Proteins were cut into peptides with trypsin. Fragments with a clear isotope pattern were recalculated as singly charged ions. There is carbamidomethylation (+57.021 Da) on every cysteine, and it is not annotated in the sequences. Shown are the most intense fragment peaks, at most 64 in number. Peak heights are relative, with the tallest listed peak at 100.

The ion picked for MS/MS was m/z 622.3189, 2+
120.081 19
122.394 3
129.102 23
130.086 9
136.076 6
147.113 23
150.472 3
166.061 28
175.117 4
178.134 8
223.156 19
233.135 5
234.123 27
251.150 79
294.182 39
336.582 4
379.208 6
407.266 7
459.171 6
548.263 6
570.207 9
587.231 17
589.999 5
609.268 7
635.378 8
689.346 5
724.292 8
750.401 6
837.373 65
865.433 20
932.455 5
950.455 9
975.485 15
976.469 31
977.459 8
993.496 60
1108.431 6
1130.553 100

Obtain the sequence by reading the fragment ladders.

Neutral precursor mass: 1242.623 Da, from m/z 622.3189 at charge 2+.

In the y series, reading runs from the C-terminus and begins at water plus a proton (19.018):
y1 147.113: +128.095 = K
y2 294.182: +147.069 = F
y3 407.266: +113.084 = L/I
y5 635.378: +228.112 = a gap that may be D + L/I, or E + V, or M + P (this step gives no order)
y6 750.401: +115.023 = D
y7 865.433: +115.032 = D
y8 993.496: +128.063 = Q
y9 1130.553: +137.057 = H
Beyond the last y ion, up to the whole peptide (MH+): 113.08 = L/I

In the b series, reading runs from the N-terminus and begins at a proton (1.007):
b2 251.150: +250.143 = a gap that may be H + L/I (this step gives no order)
b3 379.208: +128.058 = Q
b5 609.268: +230.060 = maybe D + D
b7 837.373: +228.105 = a gap that may be D + L/I, or E + V, or M + P, or N + N (this step gives no order)
b8 950.455: +113.082 = L/I
From the last b ion up to MH+ less water: 275.16 = a gap that may be F + K (this step gives no order)

Sequence with mass gaps: LHQDD<228.105>LFK. Mass does not tell L from I, so L stands for either.

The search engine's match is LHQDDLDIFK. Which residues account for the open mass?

228.105 Da is LD, whose residues add up to 228.111.
Total: 1242.624 Da calculated, 1242.623 Da from the precursor.

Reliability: firm, 99%
Marked peaks: 120.08 = Imm-F | 129.10 = y1-H2O | 130.09 = y1-NH3 | 147.11 = y1 | 223.16 = a2 | 251.15 = b2 | 294.18 = y2 | 379.21 = b3 | 407.27 = y3 | 459.17 = internal DDLD | 609.27 = b5 | 635.38 = y5 | 750.40 = y6 | 837.37 = b7 | 865.43 = y7 | 932.46 = b8-H2O | 950.46 = b8 | 975.49 = y8-H2O | 976.47 = y8-NH3 | 993.50 = y8 | 1130.55 = y9